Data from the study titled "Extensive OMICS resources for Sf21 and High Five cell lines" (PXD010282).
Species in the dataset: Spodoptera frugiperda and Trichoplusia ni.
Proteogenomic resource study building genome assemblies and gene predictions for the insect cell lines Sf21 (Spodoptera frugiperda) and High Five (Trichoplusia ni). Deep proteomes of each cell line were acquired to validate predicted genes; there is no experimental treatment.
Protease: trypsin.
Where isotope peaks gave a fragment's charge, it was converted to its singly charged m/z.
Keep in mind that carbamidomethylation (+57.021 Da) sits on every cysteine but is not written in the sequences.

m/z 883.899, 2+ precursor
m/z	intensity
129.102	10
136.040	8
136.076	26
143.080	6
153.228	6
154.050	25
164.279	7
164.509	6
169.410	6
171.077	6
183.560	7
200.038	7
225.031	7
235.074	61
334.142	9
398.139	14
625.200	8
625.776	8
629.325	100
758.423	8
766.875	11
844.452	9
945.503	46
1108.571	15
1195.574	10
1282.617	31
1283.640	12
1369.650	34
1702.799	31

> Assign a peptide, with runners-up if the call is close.
SM(ox)YSSSYTSKPEQQK, secure

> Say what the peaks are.
* 129.10 = y1-H2O
* 136.08 = immonium Y
* 171.08 = b2-CH4SO
* 235.07 = b2
* 334.14 = b3-CH4SO
* 398.14 = b3
* 629.33 = y5
* 766.88 = y13++
* 844.45 = y7
* 945.50 = y8
* 1108.57 = y9
* 1195.57 = y10
* 1282.62 = y11
* 1369.65 = y12

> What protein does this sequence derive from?
Elongator complex protein 1 (LOC113503364, A0A7E5WLQ1, Trichoplusia ni), residues 749 to 763.

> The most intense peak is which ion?
For m/z 629.325, the assignment is y5: the last 5 residues (PEQQK), charge 1+.

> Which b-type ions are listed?
b2 and b3.

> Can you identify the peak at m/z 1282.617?
The identity of the m/z 1282.617 peak is y11: the last 11 residues (SSYTSKPEQQK), charge 1+.